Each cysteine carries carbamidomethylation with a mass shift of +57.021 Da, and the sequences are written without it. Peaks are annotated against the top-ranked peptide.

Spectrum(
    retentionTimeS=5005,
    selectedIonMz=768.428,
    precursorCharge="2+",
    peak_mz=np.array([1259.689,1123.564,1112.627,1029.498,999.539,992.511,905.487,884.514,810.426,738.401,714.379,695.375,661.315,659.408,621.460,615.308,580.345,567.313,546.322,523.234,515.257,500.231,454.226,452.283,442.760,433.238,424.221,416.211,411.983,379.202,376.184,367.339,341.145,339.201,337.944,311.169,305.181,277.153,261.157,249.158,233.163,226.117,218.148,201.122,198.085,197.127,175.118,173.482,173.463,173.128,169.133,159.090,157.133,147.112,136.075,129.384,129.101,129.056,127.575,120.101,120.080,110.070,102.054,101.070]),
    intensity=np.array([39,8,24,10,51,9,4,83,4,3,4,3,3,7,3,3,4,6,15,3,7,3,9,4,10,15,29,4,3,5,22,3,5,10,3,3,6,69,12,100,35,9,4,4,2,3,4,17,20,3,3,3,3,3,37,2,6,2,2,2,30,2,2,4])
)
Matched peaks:
147.112 → y1 +K
218.148 → y2 +A
305.181 → y3 +S
433.238 → y4 +Q
546.322 → y5 +I
659.408 → y6 +I
884.514 → y8 +PQ
442.760 → y8(2+)
999.539 → y9 +D
1112.627 → y10 +I
1259.689 → y11 +F
277.153 → b2 +YI
424.221 → b3 +F
129.101 → y1-H2O
201.122 → y2-NH3
416.211 → y4-NH3
249.158 → a2
226.117 → internal PQ
233.163 → internal IF-CO
261.157 → internal IF
339.201 → internal PQI
341.145 → internal DPQ
376.184 → internal FID
452.283 → internal PQII
454.226 → internal IDPQ
580.345 → internal PQIIQ
101.070 → Imm-Q
120.080 → Imm-F
136.075 → Imm-Y
First choice: YIFIDPQIIQSAK
Confidence in the match: 0.99
Modified residues: none; Chemical formula: C73H114N16O20; Theoretical neutral mass: 1534.8395 Da; Bond coverage: 10 of 12; Measured neutral mass: 1534.841 Da

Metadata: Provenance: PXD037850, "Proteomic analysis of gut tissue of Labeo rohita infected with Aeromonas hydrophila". Organism(s): Labeo rohita. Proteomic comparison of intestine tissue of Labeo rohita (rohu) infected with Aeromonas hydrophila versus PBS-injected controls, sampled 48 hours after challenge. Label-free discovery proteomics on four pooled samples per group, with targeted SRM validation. Experimental condition: material: intestine tissue; treatment: vehicle (PBS injection); time: 48 hours post infection. Cleavage enzyme: trypsin. Tandem mass spectra were obtained on Orbitrap Fusion by means of HCD fragmentation.